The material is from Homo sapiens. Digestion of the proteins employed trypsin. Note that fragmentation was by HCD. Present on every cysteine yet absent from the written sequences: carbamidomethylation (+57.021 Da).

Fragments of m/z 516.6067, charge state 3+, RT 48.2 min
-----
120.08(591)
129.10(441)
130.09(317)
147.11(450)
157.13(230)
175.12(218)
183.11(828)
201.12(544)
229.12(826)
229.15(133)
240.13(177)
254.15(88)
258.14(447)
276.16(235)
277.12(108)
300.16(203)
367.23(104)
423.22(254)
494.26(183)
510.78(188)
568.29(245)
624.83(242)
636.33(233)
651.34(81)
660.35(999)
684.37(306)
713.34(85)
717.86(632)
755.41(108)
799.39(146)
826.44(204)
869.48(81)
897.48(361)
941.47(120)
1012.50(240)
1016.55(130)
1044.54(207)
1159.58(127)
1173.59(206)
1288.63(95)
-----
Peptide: LDALDRLDAAAFQ(+0.98)K [0.99]
Modifications: deamidation on Q13
Source protein: Nucleoside diphosphate-linked moiety X motif 6 (NUDT6, P53370)
Location: 63-76
Taxon: Homo sapiens
Precursor neutral mass: 1546.798 Da
Stretches of unproven order: L7-D8
Identified fragments: y1 = 147.11, y2 = 276.16, y3 = 423.22, y4 = 494.26, y6 = 636.33, y9^2 = 510.78, y10^2 = 568.29, y11^2 = 624.83, y12^2 = 660.35, y13^2 = 717.86, b2 = 229.12, b3 = 300.16, b6 = 684.37, y1-H2O = 129.10, y1-NH3 = 130.09, y2-H2O = 258.14, y12-H2O^2 = 651.34, a2 = 201.12, internal FQ(+0.98) = 277.12, immonium F = 120.08